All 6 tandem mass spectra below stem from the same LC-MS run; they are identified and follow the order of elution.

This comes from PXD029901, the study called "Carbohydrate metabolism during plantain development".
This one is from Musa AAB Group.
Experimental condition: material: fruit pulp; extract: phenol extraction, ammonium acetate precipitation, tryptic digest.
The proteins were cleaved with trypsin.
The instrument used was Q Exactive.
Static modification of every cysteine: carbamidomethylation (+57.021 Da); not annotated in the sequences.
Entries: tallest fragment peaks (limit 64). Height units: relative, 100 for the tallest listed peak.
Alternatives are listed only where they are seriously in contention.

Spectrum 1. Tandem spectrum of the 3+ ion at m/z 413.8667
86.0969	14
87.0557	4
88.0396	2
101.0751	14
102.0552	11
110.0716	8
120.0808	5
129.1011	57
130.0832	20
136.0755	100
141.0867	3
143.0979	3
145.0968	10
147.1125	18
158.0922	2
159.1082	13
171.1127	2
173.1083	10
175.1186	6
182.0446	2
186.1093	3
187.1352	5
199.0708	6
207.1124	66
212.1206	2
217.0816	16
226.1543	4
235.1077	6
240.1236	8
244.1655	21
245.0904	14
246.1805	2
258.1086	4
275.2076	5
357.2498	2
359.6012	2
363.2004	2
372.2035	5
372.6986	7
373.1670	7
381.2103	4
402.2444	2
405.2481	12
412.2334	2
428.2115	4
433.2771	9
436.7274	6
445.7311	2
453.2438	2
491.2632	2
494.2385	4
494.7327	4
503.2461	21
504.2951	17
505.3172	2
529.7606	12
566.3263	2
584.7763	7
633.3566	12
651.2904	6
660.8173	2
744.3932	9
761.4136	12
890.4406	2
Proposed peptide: SFFDLQEEPK (confidence 90%)
Modified residues: none | Error: -2.9 ppm | Bonds covered: 4 of 9 | Order taken from the database: S1-F2, F3-D4, L5-E8
Marked peaks: 207.1124 (a2), 129.1011 (y1-H2O), 503.2461 (y8 2+), 244.1655 (y2), 147.1125 (y1), 86.0969 (Imm-L/I), 102.0552 (Imm-E), 235.1077 (b2), 120.0808 (Imm-F), 372.2035 (y6 2+), 226.1543 (y2-H2O), 494.7327 (y8-NH3 2+), 494.2385 (y8-H2O 2+), 88.0396 (Imm-D)

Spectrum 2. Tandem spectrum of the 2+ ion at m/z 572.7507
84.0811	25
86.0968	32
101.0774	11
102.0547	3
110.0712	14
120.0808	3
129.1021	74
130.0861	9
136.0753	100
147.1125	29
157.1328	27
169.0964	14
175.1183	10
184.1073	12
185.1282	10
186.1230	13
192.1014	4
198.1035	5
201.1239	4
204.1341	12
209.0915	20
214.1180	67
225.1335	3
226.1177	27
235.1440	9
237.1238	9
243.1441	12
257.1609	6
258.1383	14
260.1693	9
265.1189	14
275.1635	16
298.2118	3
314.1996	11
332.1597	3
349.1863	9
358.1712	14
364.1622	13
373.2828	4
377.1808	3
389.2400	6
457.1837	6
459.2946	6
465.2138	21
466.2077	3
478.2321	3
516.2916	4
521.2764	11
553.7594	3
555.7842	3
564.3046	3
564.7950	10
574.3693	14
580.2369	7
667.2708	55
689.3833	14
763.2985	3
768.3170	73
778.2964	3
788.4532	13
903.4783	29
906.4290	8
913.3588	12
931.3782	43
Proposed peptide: GGVYTSDTCGK (confidence 99%)
Modified residues: only the fixed ones | Error: +0.2 ppm | Bonds covered: 8 of 10 | Order taken from the database: G1-V3
Marked peaks: 136.0753 (Imm-Y), 129.1021 (y1-H2O), 768.3170 (y7), 214.1180 (b3), 667.2708 (y6), 931.3782 (y8), 147.1125 (y1), 84.0811 (Imm-K-NH3), 465.2138 (y4), 265.1189 (internal YT), 364.1622 (y3), 186.1230 (a3), 913.3588 (y8-H2O), 204.1341 (y2), 237.1238 (internal YT-CO), 349.1863 (a4), 130.0861 (y1-NH3), 580.2369 (y5), 457.1837 (y8-H2O 2+), 478.2321 (b5), 377.1808 (b4)

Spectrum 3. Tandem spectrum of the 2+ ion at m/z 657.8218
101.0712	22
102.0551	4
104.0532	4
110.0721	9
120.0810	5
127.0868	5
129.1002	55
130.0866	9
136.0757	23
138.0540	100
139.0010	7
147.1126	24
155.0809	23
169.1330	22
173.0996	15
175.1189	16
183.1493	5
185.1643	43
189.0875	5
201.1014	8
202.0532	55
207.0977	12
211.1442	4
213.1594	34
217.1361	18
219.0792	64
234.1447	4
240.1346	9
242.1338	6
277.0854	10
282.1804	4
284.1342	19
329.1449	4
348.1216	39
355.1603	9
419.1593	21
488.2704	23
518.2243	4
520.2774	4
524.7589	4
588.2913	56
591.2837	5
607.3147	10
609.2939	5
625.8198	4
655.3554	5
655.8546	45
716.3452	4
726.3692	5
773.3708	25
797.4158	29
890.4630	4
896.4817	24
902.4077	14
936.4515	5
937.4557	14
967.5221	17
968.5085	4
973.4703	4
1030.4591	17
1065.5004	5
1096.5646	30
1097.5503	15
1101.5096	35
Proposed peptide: AM[+15.9949]EAVATHPIATS (confidence 99%)
Modified residues: oxidation on M2 | Error: +0.4 ppm | Bonds covered: 7 of 12 | Order taken from the database: A1-M2, T7-H8, P9-A11, T12-S13
Marked peaks: 219.0792 (b2), 348.1216 (b3), 1096.5646 (y11), 797.4158 (y8), 896.4817 (y9), 155.0809 (b2-CH4SO), 488.2704 (y5), 419.1593 (b4), 967.5221 (y10), 207.0977 (y2), 607.3147 (y6-H2O), 110.0721 (Imm-H), 355.1603 (b4-CH4SO), 726.3692 (y7), 189.0875 (y2-H2O), 104.0532 (Imm-M), 518.2243 (b5), 625.8198 (p-CH4SO 2+), 102.0551 (Imm-E), 282.1804 (internal PIA)

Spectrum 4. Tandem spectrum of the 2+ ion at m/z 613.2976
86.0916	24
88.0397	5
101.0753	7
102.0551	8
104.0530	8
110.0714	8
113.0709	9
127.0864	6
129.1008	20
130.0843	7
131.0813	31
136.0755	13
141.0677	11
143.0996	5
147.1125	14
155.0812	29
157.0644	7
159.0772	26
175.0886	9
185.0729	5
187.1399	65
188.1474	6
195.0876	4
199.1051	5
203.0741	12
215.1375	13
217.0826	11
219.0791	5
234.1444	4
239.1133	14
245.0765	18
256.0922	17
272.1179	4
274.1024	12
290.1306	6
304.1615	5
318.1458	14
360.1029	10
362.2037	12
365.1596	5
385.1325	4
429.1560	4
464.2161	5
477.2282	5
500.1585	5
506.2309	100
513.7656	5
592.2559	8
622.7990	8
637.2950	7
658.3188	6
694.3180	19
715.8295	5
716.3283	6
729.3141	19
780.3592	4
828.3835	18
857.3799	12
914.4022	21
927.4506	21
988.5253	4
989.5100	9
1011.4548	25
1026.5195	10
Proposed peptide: TIPGYGGGMSSAK (confidence 99%)
Modified residues: none | Error: -0.2 ppm | Bonds covered: 6 of 12 | Order taken from the database: T1-I2, G7-A12
Marked peaks: 506.2309 (y11 2+), 1011.4548 (y11), 914.4022 (y10), 129.1008 (y1-H2O), 694.3180 (y8), 318.1458 (internal PGY), 147.1125 (y1), 215.1375 (b2), 136.0755 (Imm-Y), 857.3799 (y9), 104.0530 (Imm-M), 130.0843 (y1-NH3), 637.2950 (y7)

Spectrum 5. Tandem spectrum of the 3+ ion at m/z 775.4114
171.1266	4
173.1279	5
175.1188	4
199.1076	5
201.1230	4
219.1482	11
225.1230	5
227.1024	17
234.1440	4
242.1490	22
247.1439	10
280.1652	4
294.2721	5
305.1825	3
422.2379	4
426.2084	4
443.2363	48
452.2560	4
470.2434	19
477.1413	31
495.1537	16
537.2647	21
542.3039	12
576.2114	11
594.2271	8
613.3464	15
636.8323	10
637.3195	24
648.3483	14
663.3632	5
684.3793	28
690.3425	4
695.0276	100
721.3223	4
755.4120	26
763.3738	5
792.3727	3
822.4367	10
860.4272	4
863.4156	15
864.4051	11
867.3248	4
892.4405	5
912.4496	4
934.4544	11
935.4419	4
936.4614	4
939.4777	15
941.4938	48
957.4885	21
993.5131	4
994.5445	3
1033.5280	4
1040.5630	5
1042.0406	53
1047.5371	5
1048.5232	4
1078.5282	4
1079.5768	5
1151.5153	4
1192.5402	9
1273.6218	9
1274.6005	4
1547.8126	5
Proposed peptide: LQPPVQDPEQLEKEGLAFASK (confidence 90%)
Modified residues: none | Error: +2.7 ppm | Bonds covered: 7 of 20 | Order taken from the database: L1-Q2, P4-L11, E12-K13, E14-A17, S20-K21
Marked peaks: 695.0276 (y19 3+), 1042.0406 (y19 2+), 242.1490 (b2), 822.4367 (y8), 225.1230 (b2-NH3), 1079.5768 (y10), 1033.5280 (y19-NH3 2+), 993.5131 (y18 2+), 452.2560 (y4), 234.1440 (y2), 305.1825 (y3)

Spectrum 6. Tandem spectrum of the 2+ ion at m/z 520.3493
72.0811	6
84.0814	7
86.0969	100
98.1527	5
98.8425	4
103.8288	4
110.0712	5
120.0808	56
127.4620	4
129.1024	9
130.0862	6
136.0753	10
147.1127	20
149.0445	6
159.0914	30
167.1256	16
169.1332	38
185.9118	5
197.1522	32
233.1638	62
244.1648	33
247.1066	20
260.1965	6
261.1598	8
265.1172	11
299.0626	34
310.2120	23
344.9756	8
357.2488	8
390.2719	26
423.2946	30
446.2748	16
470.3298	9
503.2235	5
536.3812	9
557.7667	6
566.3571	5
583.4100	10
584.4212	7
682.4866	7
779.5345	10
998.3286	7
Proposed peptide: LFPVILLPK (confidence 99%)
Modified residues: none | Error: -0.1 ppm | Bonds covered: 7 of 8 | Order taken from the database: L1-F2
Marked peaks: 86.0969 (Imm-L/I), 233.1638 (a2), 120.0808 (Imm-F), 244.1648 (y2), 423.2946 (internal PVIL), 390.2719 (y7 2+), 310.2120 (internal PVI), 147.1127 (y1), 583.4100 (y5), 779.5345 (y7), 470.3298 (y4), 129.1024 (y1-H2O), 536.3812 (internal PVILL), 261.1598 (b2), 357.2488 (y3), 84.0814 (Imm-K-NH3), 682.4866 (y6), 72.0811 (Imm-V), 130.0862 (y1-NH3)